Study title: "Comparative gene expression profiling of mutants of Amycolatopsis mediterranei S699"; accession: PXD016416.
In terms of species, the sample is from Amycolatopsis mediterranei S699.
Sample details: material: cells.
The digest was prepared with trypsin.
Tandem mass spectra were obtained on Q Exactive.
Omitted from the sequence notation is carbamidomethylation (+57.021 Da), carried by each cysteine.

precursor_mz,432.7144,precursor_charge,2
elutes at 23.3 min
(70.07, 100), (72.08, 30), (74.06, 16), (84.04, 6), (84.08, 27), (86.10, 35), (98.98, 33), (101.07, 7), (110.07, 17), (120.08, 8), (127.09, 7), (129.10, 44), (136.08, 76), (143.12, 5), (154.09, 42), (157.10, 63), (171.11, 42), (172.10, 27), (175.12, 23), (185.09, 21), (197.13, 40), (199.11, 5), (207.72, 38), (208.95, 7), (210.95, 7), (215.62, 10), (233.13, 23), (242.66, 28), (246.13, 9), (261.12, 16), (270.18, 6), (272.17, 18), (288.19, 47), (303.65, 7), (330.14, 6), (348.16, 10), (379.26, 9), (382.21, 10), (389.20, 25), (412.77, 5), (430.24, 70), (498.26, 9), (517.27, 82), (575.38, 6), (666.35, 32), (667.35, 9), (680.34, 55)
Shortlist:
  SPYSPASR (secure, 99%)
Modified residues: none | Chemical formula: C37H57N11O13 | Error: +0.6 ppm | Intensity explained: 48% | Bonds covered: 5 of 7 | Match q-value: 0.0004 | From protein: 4-alpha-glucanotransferase (RAM_13165, A0A9R0NV07) | Order not fixed by the main ion series: P5-S7
Ions assigned:
(70.07, 100) [imm P], (72.08, 30) [?], (74.06, 16) [?], (84.04, 6) [?], (84.08, 27) [?], (86.10, 35) [?], (98.98, 33) [?], (101.07, 7) [?], (110.07, 17) [?], (120.08, 8) [?], (127.09, 7) [?], (129.10, 44) [?], (136.08, 76) [imm Y], (143.12, 5) [?], (154.09, 42) [?], (157.10, 63) [a2], (171.11, 42) [?], (172.10, 27) [?], (175.12, 23) [y1], (185.09, 21) [b2], (197.13, 40) [?], (199.11, 5) [?], (207.72, 38) [?], (208.95, 7) [?], (210.95, 7) [?], (215.62, 10) [y4++], (233.13, 23) [int PY-CO], (242.66, 28) [?], (246.13, 9) [?], (261.12, 16) [int PY], (270.18, 6) [?], (272.17, 18) [?], (288.19, 47) [?], (303.65, 7) [?], (330.14, 6) [b3-H2O], (348.16, 10) [b3], (379.26, 9) [?], (382.21, 10) [?], (389.20, 25) [y7++], (412.77, 5) [?], (430.24, 70) [y4], (498.26, 9) [?], (517.27, 82) [y5], (575.38, 6) [?], (666.35, 32) [?], (667.35, 9) [?], (680.34, 55) [y6]